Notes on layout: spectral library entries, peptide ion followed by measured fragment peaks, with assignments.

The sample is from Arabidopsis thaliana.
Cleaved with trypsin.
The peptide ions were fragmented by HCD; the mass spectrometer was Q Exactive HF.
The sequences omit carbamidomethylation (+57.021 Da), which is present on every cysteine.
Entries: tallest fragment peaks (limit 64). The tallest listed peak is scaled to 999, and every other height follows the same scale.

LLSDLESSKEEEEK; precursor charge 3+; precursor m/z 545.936
102.055	44	imm. E
102.407	32	?
110.071	50	?
129.102	174	y1-18
130.086	42	y1-17
147.113	157	y1
173.129	32	int LS-28
175.118	27	?
199.181	999	a2
201.123	58	int LS
203.066	49	int SD
209.787	49	?
209.811	199	?
227.176	261	b2
243.134	40	int LE
258.144	140	y2-18
274.015	30	?
276.154	147	y2
277.974	43	?
302.073	42	?
302.108	51	?
316.150	230	int LSD
333.800	28	?
341.101	167	?
352.906	62	?
387.185	36	y3-18
445.195	26	int SDLE
505.945	27	?
604.287	183	y10^2
661.574	32	?
663.283	98	y5
696.314	57	y12-18^2
705.317	668	y12^2
720.367	118	?
761.861	198	y13^2
878.408	122	y7
965.449	280	y8
1094.486	167	y9
1134.469	43	?
1263.498	44	?
Certainty: 0.99

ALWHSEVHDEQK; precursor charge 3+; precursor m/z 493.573
110.072	551	imm. H
129.102	320	y1-18
130.086	149	y1-17
132.081	48	?
136.076	53	?
141.102	81	?
147.113	165	y1
157.133	999	a2
159.092	941	imm. W
166.061	55	?
185.128	201	b2
203.103	143	?
217.082	51	int SE
224.118	60	?
225.099	84	int HS
231.098	90	?
257.162	112	y2-18
258.143	160	y2-17
272.176	48	int LW-28
275.171	137	y2
296.150	60	int WH-28
300.171	47	int LW
301.952	75	?
307.120	103	?
324.145	433	int WH
328.654	195	y5^2
350.946	55	?
360.929	87	?
370.172	50	y9^3
378.188	101	y6^2
386.202	83	y3-18
404.213	65	y3
404.920	188	?
407.230	76	?
422.929	86	?
426.522	112	?
432.198	191	y10^3
453.210	66	int HSEV
470.228	72	?
481.700	55	?
486.225	131	y8^2
506.953	50	?
510.712	71	?
519.239	245	y4
538.249	86	b9^2
545.748	164	y9-18^2
554.755	465	y9^2
574.740	47	?
578.938	174	?
602.774	70	b10^2
638.788	53	y10-18^2
639.284	158	?
647.794	185	y10^2
648.295	196	y10^2 iso1
656.300	155	y5
706.323	46	?
724.342	58	b6
755.368	54	y6
756.356	144	?
823.408	50	b7
825.340	53	?
884.410	46	y7
885.408	53	?
971.445	253	y8
Certainty: 0.99